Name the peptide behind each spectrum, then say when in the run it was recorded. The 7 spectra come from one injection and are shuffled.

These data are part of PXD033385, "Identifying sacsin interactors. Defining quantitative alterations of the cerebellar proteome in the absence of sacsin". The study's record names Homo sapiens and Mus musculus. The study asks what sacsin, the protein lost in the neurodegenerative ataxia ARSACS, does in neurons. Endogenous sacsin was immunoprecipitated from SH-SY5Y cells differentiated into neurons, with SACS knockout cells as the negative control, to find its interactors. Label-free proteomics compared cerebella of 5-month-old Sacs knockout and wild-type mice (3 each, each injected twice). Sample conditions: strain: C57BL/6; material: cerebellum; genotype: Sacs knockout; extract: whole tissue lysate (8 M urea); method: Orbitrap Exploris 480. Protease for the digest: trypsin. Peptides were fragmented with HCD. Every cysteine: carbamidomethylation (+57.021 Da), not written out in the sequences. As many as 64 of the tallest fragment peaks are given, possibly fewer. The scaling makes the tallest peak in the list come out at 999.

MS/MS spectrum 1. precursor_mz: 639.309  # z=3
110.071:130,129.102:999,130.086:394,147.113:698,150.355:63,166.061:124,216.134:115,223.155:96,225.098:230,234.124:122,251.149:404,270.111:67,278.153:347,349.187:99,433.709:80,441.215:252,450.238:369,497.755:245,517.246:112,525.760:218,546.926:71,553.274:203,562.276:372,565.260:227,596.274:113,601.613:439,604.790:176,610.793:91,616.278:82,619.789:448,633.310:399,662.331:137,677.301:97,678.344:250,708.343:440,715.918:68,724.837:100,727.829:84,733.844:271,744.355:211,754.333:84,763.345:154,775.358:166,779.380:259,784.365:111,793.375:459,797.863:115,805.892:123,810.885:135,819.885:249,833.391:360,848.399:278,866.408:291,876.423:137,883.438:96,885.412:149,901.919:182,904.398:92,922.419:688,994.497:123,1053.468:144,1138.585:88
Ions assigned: 147.113 = y(1), 278.153 = y(2), 349.187 = y(3), 450.238 = y(4), 565.260 = y(5), 678.344 = y(6), 793.375 = y(7), 922.419 = y(8), 525.760 = y(9)^2, 604.790 = y(11)^2, 833.391 = y(15)^2, 901.919 = y(16)^2, 601.613 = y(16)^3, 251.149 = b(2), 708.343 = b(6), 779.380 = b(7), 866.408 = b(8), 433.709 = b(8)^2, 994.497 = b(9), 497.755 = b(9)^2, 562.276 = b(10)^2, 619.789 = b(11)^2, 733.844 = b(13)^2, 784.365 = b(14)^2, 819.885 = b(15)^2, 885.412 = b(16)^2, 129.102 = y(1)-H2O, 130.086 = y(1)-NH3, 775.358 = y(7)-H2O, 904.398 = y(8)-H2O, 517.246 = y(9)-NH3^2, 596.274 = y(11)-NH3^2, 848.399 = b(8)-H2O, 553.274 = b(10)-H2O^2, 610.793 = b(11)-H2O^2, 724.837 = b(13)-H2O^2, 810.885 = b(15)-H2O^2, 223.155 = a(2), 633.310 = precursor-H2O^3, 216.134 = internal SK, 110.071 = imm(H)
Shortlist:
1. LHERGDASKEDIDTAMK [confident]
Eluted at 15.6 min

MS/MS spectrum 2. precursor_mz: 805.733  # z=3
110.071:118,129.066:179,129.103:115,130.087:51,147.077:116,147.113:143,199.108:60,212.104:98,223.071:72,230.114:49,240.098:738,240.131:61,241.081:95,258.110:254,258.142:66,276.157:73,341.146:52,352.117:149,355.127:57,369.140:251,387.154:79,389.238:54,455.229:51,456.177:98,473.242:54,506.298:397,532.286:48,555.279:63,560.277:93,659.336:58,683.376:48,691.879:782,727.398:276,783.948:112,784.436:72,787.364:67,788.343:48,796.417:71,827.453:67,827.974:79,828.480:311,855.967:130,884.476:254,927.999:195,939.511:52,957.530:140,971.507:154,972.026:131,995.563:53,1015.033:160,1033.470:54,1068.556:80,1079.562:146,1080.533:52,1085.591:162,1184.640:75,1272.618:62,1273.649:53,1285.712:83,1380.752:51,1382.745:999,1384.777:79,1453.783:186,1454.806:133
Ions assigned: 147.113 = y(1), 276.157 = y(2), 389.238 = y(3), 828.480 = y(7), 957.530 = y(8), 1085.591 = y(9), 1184.640 = y(10), 1285.712 = y(11), 1382.745 = y(12), 691.879 = y(12)^2, 1453.783 = y(13), 727.398 = y(13)^2, 783.948 = y(14)^2, 827.453 = y(15)^2, 855.967 = y(16)^2, 884.476 = y(17)^2, 927.999 = y(18)^2, 971.507 = y(19)^2, 1015.033 = y(20)^2, 1079.562 = y(21)^2, 258.110 = b(2), 387.154 = b(3), 129.103 = y(1)-H2O, 130.087 = y(1)-NH3, 258.142 = y(2)-H2O, 939.511 = y(8)-H2O, 1068.556 = y(9)-NH3, 683.376 = y(12)-NH3^2, 240.098 = b(2)-H2O, 241.081 = b(2)-NH3, 369.140 = b(3)-H2O, 456.177 = b(4)-H2O, 230.114 = a(2), 199.108 = internal PT, 555.279 = internal PTVQE
Shortlist:
1. EQESSSGGSLAPTVQEPKDVLEK [confident]
Eluted at 38.6 min

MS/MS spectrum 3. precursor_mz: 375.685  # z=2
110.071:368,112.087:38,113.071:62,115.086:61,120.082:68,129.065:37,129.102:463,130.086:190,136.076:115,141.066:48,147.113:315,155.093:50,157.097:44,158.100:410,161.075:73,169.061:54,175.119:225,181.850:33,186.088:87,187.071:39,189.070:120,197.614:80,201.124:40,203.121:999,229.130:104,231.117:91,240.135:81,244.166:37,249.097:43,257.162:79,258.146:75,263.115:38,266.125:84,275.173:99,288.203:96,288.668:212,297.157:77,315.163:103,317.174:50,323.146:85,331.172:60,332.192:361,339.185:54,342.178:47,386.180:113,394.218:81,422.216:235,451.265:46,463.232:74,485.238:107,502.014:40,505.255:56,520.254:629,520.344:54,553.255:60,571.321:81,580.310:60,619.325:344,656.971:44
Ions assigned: 147.113 = y(1), 275.173 = y(2), 332.192 = y(3), 463.232 = y(4), 520.254 = y(5), 619.325 = y(6), 231.117 = b(2), 129.102 = y(1)-H2O, 130.086 = y(1)-NH3, 257.162 = y(2)-H2O, 258.146 = y(2)-NH3, 315.163 = y(3)-NH3, 203.121 = a(2), 157.097 = internal VG, 161.075 = internal GM-CO, 186.088 = internal GQ, 189.070 = internal GM
Shortlist:
1. MVGMGQK [confident]
Eluted at 17.4 min

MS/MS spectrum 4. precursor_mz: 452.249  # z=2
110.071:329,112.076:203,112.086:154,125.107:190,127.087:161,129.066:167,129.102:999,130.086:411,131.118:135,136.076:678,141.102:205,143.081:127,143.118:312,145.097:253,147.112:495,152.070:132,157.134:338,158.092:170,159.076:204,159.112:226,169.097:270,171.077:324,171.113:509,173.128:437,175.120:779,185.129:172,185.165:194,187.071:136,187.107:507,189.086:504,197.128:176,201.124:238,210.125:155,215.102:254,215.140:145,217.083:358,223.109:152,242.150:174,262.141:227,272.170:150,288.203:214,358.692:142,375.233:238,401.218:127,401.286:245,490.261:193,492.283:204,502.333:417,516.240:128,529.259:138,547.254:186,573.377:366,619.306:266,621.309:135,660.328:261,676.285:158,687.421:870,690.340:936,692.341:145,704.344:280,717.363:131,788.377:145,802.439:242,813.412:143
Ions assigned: 175.120 = y(1), 288.203 = y(2), 401.286 = y(3), 502.333 = y(4), 573.377 = y(5), 687.421 = y(6), 802.439 = y(7), 217.083 = b(2), 158.092 = y(1)-NH3, 189.086 = a(2), 112.086 = imm(R-NH3)
Shortlist:
1. TDNATLLR [confident]
Eluted at 22.0 min

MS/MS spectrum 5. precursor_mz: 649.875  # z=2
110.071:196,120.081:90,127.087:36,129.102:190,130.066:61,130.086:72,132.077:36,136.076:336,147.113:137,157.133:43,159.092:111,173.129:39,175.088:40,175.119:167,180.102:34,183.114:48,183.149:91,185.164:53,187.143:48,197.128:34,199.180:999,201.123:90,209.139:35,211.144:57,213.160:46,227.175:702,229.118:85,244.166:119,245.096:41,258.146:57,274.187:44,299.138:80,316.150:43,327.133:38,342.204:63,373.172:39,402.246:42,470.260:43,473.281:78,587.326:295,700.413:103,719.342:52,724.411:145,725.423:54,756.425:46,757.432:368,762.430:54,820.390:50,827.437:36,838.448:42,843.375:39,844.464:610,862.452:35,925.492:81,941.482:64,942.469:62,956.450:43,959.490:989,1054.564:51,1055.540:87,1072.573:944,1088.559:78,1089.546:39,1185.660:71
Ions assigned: 175.119 = y(1), 274.187 = y(2), 402.246 = y(3), 473.281 = y(4), 587.326 = y(5), 700.413 = y(6), 757.432 = y(7), 844.464 = y(8), 959.490 = y(9), 1072.573 = y(10), 1185.660 = y(11), 227.175 = b(2), 827.437 = y(8)-NH3, 941.482 = y(9)-H2O, 942.469 = y(9)-NH3, 1054.564 = y(10)-H2O, 1055.540 = y(10)-NH3, 199.180 = a(2), 201.123 = internal LD-CO, 229.118 = internal LD, 258.146 = internal SGI, 316.150 = internal LDS, 342.204 = internal LLD, 373.172 = internal LDSG
Shortlist:
1. LLLDSGINAQVR [confident]
Eluted at 46.7 min

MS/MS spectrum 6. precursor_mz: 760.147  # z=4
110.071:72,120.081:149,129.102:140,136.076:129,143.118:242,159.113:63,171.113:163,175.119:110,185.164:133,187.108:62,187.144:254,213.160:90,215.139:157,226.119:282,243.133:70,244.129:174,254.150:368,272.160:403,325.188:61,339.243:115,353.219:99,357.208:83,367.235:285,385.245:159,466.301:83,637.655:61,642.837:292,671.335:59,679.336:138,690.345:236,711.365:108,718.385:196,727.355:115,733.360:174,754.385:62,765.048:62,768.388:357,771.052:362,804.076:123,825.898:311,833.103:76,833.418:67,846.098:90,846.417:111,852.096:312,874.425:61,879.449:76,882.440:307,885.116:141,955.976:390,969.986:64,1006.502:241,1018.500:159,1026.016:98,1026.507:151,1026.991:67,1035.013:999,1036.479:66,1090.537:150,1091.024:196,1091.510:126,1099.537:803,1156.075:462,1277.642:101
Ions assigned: 175.119 = y(1), 642.837 = y(11)^2, 711.365 = y(12)^2, 768.388 = y(13)^2, 825.898 = y(14)^2, 882.440 = y(15)^2, 955.976 = y(16)^2, 637.655 = y(16)^3, 1006.502 = y(17)^2, 671.335 = y(17)^3, 1035.013 = y(18)^2, 690.345 = y(18)^3, 1099.537 = y(19)^2, 733.360 = y(19)^3, 1156.075 = y(20)^2, 771.052 = y(20)^3, 804.076 = y(21)^3, 1277.642 = y(23)^2, 852.096 = y(23)^3, 885.116 = y(24)^3, 171.113 = b(2), 272.160 = b(3), 385.245 = b(4), 244.129 = y(4)-NH3^2, 1026.016 = y(18)-H2O^2, 1026.507 = y(18)-NH3^2, 1090.537 = y(19)-H2O^2, 1091.024 = y(19)-NH3^2, 254.150 = b(3)-H2O, 367.235 = b(4)-H2O, 466.301 = b(5)-H2O, 143.118 = a(2), 159.113 = internal SV-CO, 185.164 = internal IV-CO, 187.108 = internal SV, 187.144 = internal LT-CO, 213.160 = internal IV, 215.139 = internal LT, 226.119 = internal PQ, 243.133 = internal LE, 110.071 = imm(H), 120.081 = imm(F)
Shortlist:
1. GLTIVGSVLEGTFLDNHPQAQRAEESIR [confident]
Eluted at 71.5 min

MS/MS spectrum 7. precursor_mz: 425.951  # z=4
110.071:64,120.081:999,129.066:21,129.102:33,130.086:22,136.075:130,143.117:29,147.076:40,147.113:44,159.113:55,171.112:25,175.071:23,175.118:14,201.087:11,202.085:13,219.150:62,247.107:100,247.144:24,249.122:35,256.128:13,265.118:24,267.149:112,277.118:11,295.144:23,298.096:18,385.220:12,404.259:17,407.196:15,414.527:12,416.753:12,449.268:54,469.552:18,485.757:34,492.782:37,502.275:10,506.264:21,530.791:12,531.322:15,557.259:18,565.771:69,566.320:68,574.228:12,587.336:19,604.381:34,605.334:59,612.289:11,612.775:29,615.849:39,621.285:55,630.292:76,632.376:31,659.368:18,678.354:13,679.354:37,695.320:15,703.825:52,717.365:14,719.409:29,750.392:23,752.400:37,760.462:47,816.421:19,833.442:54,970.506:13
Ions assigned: 147.113 = y(1), 531.322 = y(4), 632.376 = y(5), 719.409 = y(6), 833.442 = y(7), 970.506 = y(8), 485.757 = y(8)^2, 565.771 = y(9)^2, 630.292 = y(10)^2, 703.825 = y(11)^2, 469.552 = y(11)^3, 295.144 = b(2), 129.102 = y(1)-H2O, 130.086 = y(1)-NH3, 816.421 = y(7)-NH3, 557.259 = y(9)-NH3^2, 621.285 = y(10)-H2O^2, 695.320 = y(11)-NH3^2, 267.149 = a(2), 249.122 = internal FE-CO, 277.118 = internal FE, 298.096 = internal CH, 385.220 = internal DRI, 110.071 = imm(H), 120.081 = imm(F)
Shortlist:
1. FFFECHNSTDRIK [confident]
Eluted at 33.1 min